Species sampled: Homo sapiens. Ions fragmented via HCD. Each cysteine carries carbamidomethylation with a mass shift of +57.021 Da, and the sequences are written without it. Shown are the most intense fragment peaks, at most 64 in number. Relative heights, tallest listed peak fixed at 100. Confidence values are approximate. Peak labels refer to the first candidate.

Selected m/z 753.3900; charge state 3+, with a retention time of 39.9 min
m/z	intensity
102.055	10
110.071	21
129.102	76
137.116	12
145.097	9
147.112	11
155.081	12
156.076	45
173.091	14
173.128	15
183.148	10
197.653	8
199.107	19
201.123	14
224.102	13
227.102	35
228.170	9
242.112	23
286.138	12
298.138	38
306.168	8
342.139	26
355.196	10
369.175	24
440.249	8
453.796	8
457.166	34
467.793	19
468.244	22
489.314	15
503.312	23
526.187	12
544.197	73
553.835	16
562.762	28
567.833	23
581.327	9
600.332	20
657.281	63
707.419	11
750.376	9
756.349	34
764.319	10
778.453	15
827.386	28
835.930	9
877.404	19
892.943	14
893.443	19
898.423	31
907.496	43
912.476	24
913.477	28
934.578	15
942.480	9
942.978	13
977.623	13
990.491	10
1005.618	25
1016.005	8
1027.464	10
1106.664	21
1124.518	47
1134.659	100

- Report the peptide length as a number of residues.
  It has 22 residues.

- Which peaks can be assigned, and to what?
  156.076: y1 +H, 342.139: y3 +GE, 457.166: y4 +N[+0.9840], 544.197: y5 +S, 657.281: y6 +I, 756.349: y7 +V, 827.386: y8 +A, 898.423: y9 +A, 1027.464: y10 +E, 1124.518: y11 +P, 562.762: y11++, 1016.005: y20++, 228.170: b2 +KV, 934.578: b9, 467.793: b9++, 1005.618: b10 +A, 503.312: b10++, 1134.659: b11 +E, 567.833: b11++, 526.187: y5-H2O, 977.623: a10, 1106.664: a11, 145.097: internal AT-CO, 155.081: internal AT-H2O, 173.091: internal AT, 173.128: internal IS-CO, 199.107: internal EP-CO, 201.123: internal IS, 227.102: internal EP, 298.138: internal AEP, 369.175: internal AAEP, 468.244: internal PEAAV, 581.327: internal PEAAVI, 102.055: Imm-E, 110.071: Imm-H

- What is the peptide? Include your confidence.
  KVPRLPATAAEPEAAVISN[+0.9840]GEH (prob. 0.90)

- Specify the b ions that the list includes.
  b2, b9, b10 and b11.

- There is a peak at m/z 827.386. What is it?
  m/z 827.386: y8, the last 8 residues (AVISNGEH), charge 1+.